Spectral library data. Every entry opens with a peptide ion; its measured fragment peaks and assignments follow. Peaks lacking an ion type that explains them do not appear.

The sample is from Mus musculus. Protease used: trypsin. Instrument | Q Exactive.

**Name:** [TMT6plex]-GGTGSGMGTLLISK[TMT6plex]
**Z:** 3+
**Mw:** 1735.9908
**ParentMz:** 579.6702
m/z | Intensität | Zuordnung
104.053 | 14 | immonium M
159.077 | 3 | GT internal
199.182 | 7 | LL-CO internal
227.176 | 5 | LL internal
230.170 | 24 | intact tag
376.276 | 50 | y1
463.308 | 100 | y2
558.378 | 3 | y3-H2O
576.393 | 74 | y3
589.312 | 6 | b5
628.325 | 3 | b6-H2O
646.337 | 33 | b6
689.477 | 36 | y4
777.376 | 14 | b7
802.561 | 3 | y5
834.397 | 12 | b8
907.447 | 3 | a9
917.436 | 28 | b9-H2O
935.445 | 29 | b9
1030.515 | 3 | b10-H2O
1048.530 | 19 | b10
1161.612 | 7 | b11
Est. probability: 99%

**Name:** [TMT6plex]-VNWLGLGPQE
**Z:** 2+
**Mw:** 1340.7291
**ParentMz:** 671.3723
m/z | Intensität | Zuordnung
101.072 | 18 | immonium Q
155.082 | 16 | GP internal
198.126 | 7 | PQ-CO internal
226.120 | 43 | PQ internal
230.171 | 36 | intact tag
258.110 | 13 | y2-H2O
259.093 | 22 | y2-NH3
276.119 | 15 | y2
283.141 | 19 | GPQ internal
301.246 | 9 | a1
329.240 | 19 | b1
355.162 | 8 | y3-H2O
356.146 | 24 | y3-NH3
373.174 | 50 | y3
413.165 | 7 | y4-NH3
430.195 | 33 | y4
443.284 | 33 | b2
601.369 | 18 | a3
629.359 | 34 | b3
742.449 | 37 | b4
799.470 | 100 | b5
912.557 | 38 | b6
969.578 | 61 | b7
Est. probability: 99%